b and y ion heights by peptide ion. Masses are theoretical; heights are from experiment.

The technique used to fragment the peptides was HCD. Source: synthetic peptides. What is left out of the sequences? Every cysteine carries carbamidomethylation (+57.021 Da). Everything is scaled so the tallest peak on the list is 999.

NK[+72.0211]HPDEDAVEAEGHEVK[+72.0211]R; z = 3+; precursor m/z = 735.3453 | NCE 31
> 175.119 498 y1+
> 302.177 511 y4++
> 315.166 472 b2+
> 332.656 29 b5++
> 370.706 164 y5++
> 375.235 92 y2+
> 397.177 64 b6++
> 399.217 183 y6++
> 452.225 534 b3+
> 454.691 30 b7++
> 463.738 186 y7++
> 474.303 72 y3+
> 499.257 114 y8++
> 539.744 37 b9++
> 549.278 6 b4+
> 563.778 57 y9++
> 603.346 250 y4+
> 604.265 116 b10++
> 648.831 70 y11++
> 706.344 33 y12++
> 740.405 145 y5+
> 770.866 165 y13++
> 797.426 171 y6+
> 876.905 999 y15++
> 908.374 26 b7+
> 915.400 32 b16++
> 926.469 156 y7+
> 945.435 116 y16++
> 979.412 162 b8+
> 997.506 320 y8+
> 1078.480 60 b9+
> 1126.549 179 y9+
> 1225.617 63 y10+
> 1296.654 23 y11+
> 1411.681 52 y12+

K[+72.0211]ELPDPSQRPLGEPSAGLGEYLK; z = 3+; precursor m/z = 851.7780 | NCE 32
> 147.113 123 y1+
> 222.129 1 b3++
> 260.197 32 y2+
> 330.166 438 b2+
> 420.211 4 b7++
> 423.260 57 y3+
> 443.250 407 b3+
> 469.253 26 y9++
> 484.240 14 b8++
> 517.779 23 y10++
> 609.324 36 y5+
> 655.330 11 b5+
> 779.430 44 y7+
> 793.930 5 y15++
> 808.918 5 b14++
> 850.467 12 y8+
> 852.434 999 b15++
> 857.960 5 y16++
> 937.499 7 y9+
> 950.002 484 y18++
> 1007.516 36 y19++
> 1034.552 70 y10+
> 1056.042 296 y20++
> 1112.584 160 y21++
> 1123.574 19 b9+
> 1147.569 14 b21++
> 1177.105 23 y22++
> 1220.616 13 y12+
> 1220.627 13 b10+
> 1390.733 2 b12+
> 1430.753 5 y14+

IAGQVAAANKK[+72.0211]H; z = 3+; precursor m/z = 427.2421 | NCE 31
> 185.128 657 b2+
> 242.150 404 b3+
> 335.188 286 y5++
> 356.193 296 y2+
> 370.706 105 y6++
> 455.759 312 y8++
> 484.288 83 y3+
> 519.788 208 y9++
> 548.299 337 y10++
> 583.817 726 y11++
> 598.331 324 y4+
> 669.368 298 y5+
> 740.405 594 y6+
> 796.431 85 b9+
> 811.442 999 y7+
> 910.510 183 y8+

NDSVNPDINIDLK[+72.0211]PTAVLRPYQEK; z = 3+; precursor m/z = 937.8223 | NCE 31
> 147.113 157 y1+
> 230.077 699 b2+
> 276.155 83 y2+
> 284.142 51 y4++
> 317.109 676 b3+
> 416.178 349 b4+
> 530.221 135 b5+
> 567.277 66 y4+
> 651.364 215 y11++
> 664.330 256 y5+
> 742.300 42 b7+
> 751.422 57 y12++
> 807.964 139 y13++
> 820.431 117 y6+
> 855.384 43 b8+
> 865.478 114 y14++
> 890.442 67 b16++
> 922.020 30 y15++
> 933.515 48 y7+
> 979.041 344 y16++
> 1032.584 163 y8+
> 1035.583 66 y17++
> 1074.568 21 b19++
> 1082.511 20 b10+
> 1093.097 66 y18++
> 1103.621 30 y9+
> 1141.623 505 y19++
> 1198.645 32 y20++
> 1291.695 34 y22++
> 1301.721 999 y11+
> 1501.837 178 y12+
> 1614.921 107 y13+
> 1729.948 153 y14+
> 1957.075 37 y16+

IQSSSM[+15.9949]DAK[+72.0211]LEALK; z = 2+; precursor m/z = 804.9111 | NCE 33
> 147.113 347 y1+
> 242.150 999 b2+
> 260.197 220 y2+
> 329.182 252 b3+
> 331.234 332 y3+
> 460.277 323 y4+
> 553.792 48 y9++
> 573.361 432 y5+
> 597.308 39 y10++
> 773.477 251 y6+
> 844.514 371 y7+
> 959.541 384 y8+
> 1106.576 155 y9+
> 1193.608 264 y10+
> 1280.640 288 y11+
> 1367.672 981 y12+

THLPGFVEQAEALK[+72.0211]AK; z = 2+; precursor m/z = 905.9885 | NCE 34
> 147.113 33 y1+
> 218.150 53 y2+
> 239.114 999 b2+
> 352.198 746 b3+
> 418.266 76 y3+
> 505.259 7 b9++
> 506.272 8 b5+
> 531.350 40 y4+
> 602.387 65 y5+
> 653.341 14 b6+
> 730.393 29 y13++
> 731.430 48 y6+
> 752.409 18 b7+
> 786.935 22 y14++
> 802.467 62 y7+
> 930.525 38 y8+
> 1009.510 14 b9+
> 1059.568 73 y9+
> 1080.547 10 b10+
> 1158.636 37 y10+
> 1209.590 17 b11+
> 1280.627 19 b12+
> 1305.705 15 y11+
> 1362.726 38 y12+
> 1393.711 16 b13+
> 1459.779 393 y13+
> 1572.863 39 y14+

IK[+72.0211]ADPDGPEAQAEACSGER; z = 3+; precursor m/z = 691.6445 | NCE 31
> 175.119 868 y1+
> 299.166 79 b5++
> 304.162 48 y2+
> 314.207 326 b2+
> 356.679 59 b6++
> 385.245 340 b3+
> 433.716 439 b8++
> 448.215 298 y4+
> 498.238 204 b9++
> 500.271 533 b4+
> 533.756 171 b10++
> 633.304 228 b12++
> 712.351 594 b6+
> 769.373 999 b7+
> 866.425 14 b8+
> 995.468 226 b9+
> 1066.505 75 b10+
> 1194.564 61 b11+
> 1265.601 16 b12+
> 1361.575 14 y13+

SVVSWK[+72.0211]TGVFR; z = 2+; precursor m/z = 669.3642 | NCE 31
> 175.119 99 y1+
> 187.108 999 b2+
> 286.176 199 b3+
> 290.166 3 y5++
> 322.187 111 y2+
> 373.208 97 b4+
> 390.224 50 y6++
> 421.256 34 y3+
> 478.277 201 y4+
> 483.264 142 y7++
> 508.774 18 b9++
> 526.780 56 y8++
> 579.325 475 y5+
> 625.848 4 y10++
> 779.441 437 y6+
> 860.451 3 b7+
> 917.473 10 b8+
> 965.520 329 y7+
> 1052.552 695 y8+
> 1151.621 248 y9+
> 1163.609 2 b10+
> 1250.689 3 y10+

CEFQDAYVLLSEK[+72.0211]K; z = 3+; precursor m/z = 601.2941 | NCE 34
> 147.113 135 y1+
> 347.229 743 y2+
> 476.271 166 y3+
> 563.304 999 y4+
> 676.388 812 y5+
> 680.234 53 b5+
> 789.472 701 y6+
> 888.540 197 y7+
> 1051.603 55 y8+

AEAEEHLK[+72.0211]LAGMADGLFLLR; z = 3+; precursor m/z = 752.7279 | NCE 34
> 175.119 498 y1+
> 201.087 461 b2+
> 272.124 180 b3+
> 288.203 343 y2+
> 401.287 147 y3+
> 490.738 243 b8++
> 548.355 431 y4+
> 661.440 102 y5+
> 667.268 242 b6+
> 718.461 999 y6+
> 780.352 275 b7+
> 833.488 898 y7+
> 904.525 970 y8+
> 980.468 647 b8+
> 1035.566 217 y9+
> 1092.587 716 y10+
> 1163.624 408 y11+
> 1221.611 420 b11+
> 1276.708 178 y12+
> 1476.824 107 y13+

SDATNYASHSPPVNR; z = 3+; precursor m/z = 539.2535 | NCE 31
> 175.119 527 y1+
> 203.066 999 b2+
> 243.145 6 y4++
> 274.103 233 b3+
> 289.162 31 y2+
> 291.672 66 y5++
> 375.151 37 b4+
> 388.230 50 y3+
> 403.717 103 y7++
> 482.752 70 y9++
> 485.283 263 y4+
> 489.194 20 b5+
> 564.283 168 y10++
> 582.336 672 y5+
> 621.305 308 y11++
> 669.368 639 y6+
> 671.829 463 y12++
> 707.347 733 y13++
> 764.861 72 y14++
> 806.427 174 y7+
> 893.459 273 y8+
> 964.496 171 y9+
> 1127.559 6 y10+